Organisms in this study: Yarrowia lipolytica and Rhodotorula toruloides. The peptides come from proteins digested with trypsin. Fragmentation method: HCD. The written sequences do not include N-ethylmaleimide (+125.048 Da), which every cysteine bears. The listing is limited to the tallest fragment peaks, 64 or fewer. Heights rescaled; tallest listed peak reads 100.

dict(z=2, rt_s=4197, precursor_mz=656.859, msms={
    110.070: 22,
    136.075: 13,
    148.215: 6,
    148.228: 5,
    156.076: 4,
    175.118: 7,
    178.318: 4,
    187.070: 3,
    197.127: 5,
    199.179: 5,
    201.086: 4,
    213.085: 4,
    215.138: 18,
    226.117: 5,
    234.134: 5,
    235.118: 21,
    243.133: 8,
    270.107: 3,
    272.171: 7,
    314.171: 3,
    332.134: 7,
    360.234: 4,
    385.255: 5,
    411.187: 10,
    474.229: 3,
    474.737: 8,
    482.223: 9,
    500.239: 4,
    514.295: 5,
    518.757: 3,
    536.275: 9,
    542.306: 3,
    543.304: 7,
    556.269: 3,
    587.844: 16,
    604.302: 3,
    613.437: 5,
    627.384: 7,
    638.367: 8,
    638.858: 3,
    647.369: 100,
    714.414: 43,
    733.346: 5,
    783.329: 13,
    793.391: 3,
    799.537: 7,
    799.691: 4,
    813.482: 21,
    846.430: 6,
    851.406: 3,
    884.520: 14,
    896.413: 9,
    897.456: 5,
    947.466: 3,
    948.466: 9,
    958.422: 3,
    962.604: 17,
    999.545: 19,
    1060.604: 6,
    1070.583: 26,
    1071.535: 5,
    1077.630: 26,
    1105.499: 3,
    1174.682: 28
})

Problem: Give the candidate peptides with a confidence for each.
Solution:
1. ELADAVSLELPR (secure)

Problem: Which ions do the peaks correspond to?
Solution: y1 175.118; y2 272.171; y3 385.255; y4 514.295; y5 627.384; y6 714.414; y7 813.482; y8 884.520; y9 999.545; y10 1070.583; b2 243.133; b3 314.171; b5 500.239; b4-H2O 411.187; b5-H2O 482.223; a2 215.138

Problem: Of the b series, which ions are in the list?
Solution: b2, b3 and b5.

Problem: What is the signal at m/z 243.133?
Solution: The peak at m/z 243.133 is the ion b2, which here means the first 2 residues (EL), charge 1+.